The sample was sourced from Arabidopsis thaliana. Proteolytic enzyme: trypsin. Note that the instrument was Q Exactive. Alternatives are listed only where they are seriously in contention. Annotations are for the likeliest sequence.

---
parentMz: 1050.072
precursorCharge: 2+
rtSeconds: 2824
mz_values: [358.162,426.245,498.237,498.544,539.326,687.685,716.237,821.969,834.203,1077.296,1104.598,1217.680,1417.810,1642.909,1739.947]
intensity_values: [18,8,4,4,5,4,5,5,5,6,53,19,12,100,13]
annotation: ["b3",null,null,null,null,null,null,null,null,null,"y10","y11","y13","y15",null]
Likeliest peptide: DIEVPQTVLPDTVFEAVVK
Probability: 90%
PTMs: none; Formula: C96H155N21O31; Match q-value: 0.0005; Species: Arabidopsis thaliana; Neutral mass: 2098.129 Da